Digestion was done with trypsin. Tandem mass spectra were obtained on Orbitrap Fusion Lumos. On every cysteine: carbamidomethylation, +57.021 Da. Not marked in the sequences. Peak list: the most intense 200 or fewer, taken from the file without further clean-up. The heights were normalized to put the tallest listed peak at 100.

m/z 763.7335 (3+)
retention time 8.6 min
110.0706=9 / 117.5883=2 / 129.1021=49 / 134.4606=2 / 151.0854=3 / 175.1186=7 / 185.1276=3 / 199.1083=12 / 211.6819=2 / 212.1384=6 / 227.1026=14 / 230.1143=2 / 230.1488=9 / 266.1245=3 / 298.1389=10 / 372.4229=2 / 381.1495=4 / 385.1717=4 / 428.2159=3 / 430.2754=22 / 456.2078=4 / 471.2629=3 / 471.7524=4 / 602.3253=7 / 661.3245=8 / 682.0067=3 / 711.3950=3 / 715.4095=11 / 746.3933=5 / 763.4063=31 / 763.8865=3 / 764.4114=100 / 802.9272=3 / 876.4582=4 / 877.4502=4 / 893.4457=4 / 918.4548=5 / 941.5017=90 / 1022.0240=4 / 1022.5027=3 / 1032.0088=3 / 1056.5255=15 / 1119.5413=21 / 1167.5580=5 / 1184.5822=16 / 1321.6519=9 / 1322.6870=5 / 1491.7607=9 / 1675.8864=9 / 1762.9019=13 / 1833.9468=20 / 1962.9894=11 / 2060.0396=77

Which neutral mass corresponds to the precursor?
2288.179 Da, where the mass equals 3 times (m/z − 1.00728).

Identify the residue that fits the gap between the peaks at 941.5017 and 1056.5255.
The spacing comes out at 115.0238. That corresponds to aspartate (D), residue mass 115.0269.

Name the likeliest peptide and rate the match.
KTPEASAIGLHQDPELGDAALR (99%)

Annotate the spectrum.
y1: 175.1186
y4: 430.2754
y6: 602.3253
y7: 715.4095
y9: 941.5017
y9++: 471.2629
y10: 1056.5255
y11: 1184.5822
y12: 1321.6519
y12++: 661.3245
y14: 1491.7607
y14++: 746.3933
y15++: 802.9272
y16: 1675.8864
y17: 1762.9019
y18: 1833.9468
y19: 1962.9894
y20: 2060.0396
b2: 230.1488
y11-NH3: 1167.5580
y20-NH3++: 1022.0240
b2-H2O: 212.1384
int. AI: 185.1276
int. TP: 199.1083
int. PE: 227.1026
int. ASA: 230.1143
int. HQ: 266.1245
int. PEA: 298.1389
int. HQD: 381.1495
int. PEAS: 385.1717
int. PEASA: 456.2078
H immonium: 110.0706